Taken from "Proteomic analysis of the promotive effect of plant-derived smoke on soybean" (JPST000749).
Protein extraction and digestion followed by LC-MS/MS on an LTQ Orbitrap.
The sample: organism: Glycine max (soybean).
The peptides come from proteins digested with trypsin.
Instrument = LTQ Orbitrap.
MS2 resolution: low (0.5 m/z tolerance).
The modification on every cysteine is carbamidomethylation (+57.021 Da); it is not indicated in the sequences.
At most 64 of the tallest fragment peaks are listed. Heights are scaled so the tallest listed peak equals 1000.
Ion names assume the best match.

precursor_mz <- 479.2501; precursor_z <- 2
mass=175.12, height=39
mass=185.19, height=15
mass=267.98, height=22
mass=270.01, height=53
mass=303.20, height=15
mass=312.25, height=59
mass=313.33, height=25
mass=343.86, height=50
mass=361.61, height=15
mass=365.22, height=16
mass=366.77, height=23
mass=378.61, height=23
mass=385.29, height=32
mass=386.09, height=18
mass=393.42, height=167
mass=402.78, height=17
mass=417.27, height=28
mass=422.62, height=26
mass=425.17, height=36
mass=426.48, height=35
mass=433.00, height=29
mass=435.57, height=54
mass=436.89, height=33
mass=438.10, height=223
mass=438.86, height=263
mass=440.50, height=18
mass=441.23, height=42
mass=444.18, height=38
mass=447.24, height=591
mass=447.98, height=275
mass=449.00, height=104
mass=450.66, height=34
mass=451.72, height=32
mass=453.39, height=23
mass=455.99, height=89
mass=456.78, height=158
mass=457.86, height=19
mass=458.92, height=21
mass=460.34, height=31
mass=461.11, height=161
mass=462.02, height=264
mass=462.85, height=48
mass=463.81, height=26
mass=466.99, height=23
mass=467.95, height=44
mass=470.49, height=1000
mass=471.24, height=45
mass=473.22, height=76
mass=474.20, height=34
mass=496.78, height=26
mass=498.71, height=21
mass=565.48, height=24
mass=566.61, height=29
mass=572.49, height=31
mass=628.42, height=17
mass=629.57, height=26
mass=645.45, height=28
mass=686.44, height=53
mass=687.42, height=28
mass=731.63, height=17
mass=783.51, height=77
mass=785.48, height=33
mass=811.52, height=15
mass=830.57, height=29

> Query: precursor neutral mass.
Computed: 956.486 Da. Method: (m/z − 1.00728) × 2.

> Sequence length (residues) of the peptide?
It contains 8 residues.

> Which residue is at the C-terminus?
Arginine (R).

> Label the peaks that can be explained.
175.12 is y1 +R; 312.25 is y2 +H; 572.49 is y4 +M[+15.9949]L; 686.44 is y5 +N; 785.48 is y6 +V; 393.42 is y6(2+); 783.51 is b7; 470.49 is precursor-H2O(2+); 687.42 is y5 13C

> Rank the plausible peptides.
{"ATVNM[+15.9949]LHR": 0.99}

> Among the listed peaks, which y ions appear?
y1, y2, y4, y5 and y6.

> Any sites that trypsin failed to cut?
None present.